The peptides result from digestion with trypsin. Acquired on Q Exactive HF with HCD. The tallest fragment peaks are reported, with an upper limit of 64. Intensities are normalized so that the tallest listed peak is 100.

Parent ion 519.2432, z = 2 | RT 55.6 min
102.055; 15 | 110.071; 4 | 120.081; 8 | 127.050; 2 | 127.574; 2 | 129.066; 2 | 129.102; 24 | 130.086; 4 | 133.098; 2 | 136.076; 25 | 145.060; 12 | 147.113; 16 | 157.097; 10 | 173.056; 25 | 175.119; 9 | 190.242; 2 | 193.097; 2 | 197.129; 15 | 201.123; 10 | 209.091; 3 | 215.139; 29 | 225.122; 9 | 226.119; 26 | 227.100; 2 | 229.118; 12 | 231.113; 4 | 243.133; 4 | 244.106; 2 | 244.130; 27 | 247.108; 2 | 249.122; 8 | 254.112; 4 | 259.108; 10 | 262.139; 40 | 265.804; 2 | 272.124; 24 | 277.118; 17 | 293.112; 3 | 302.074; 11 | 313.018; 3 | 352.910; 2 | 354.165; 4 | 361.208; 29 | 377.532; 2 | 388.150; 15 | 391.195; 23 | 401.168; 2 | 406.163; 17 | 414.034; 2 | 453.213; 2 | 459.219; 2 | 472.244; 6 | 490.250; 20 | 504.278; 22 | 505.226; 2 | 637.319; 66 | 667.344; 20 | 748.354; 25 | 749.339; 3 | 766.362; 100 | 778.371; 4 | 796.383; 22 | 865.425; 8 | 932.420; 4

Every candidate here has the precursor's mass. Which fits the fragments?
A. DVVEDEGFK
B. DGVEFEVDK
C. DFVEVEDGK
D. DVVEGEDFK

Option: B; peptide: DGVEFEVDK. Ion types: b and y; matched: 1 for A, 10 for B, 1 for C and 1 for D.

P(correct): 99%
Matched peaks: 147.113 = y1 | 262.139 = y2 | 361.208 = y3 | 490.250 = y4 | 637.319 = y5 | 766.362 = y6 | 865.425 = y7 | 173.056 = b2 | 272.124 = b3 | 401.168 = b4 | 129.102 = y1-18 | 130.086 = y1-17 | 472.244 = y4-18 | 748.354 = y6-18 | 749.339 = y6-17 | 453.213 = y8-17(2+) | 254.112 = b3-18 | 145.060 = a2 | 244.130 = a3 | 157.097 = internal GV | 201.123 = internal VE-28 | 229.118 = internal VE | 249.122 = internal EF-28 | 259.108 = internal EF-18 | 277.118 = internal EF | 388.150 = internal EFE-18 | 406.163 = internal EFE | 505.226 = internal VEFE | 102.055 = E immonium | 120.081 = F immonium
Further peaks fit a co-eluting peptide: EIEYLTDR/2 at m/z 519.76, with 175.119 = y1 | 243.133 = b2 | 391.195 = y3 | 504.278 = y4 | 667.344 = y5 | 796.383 = y6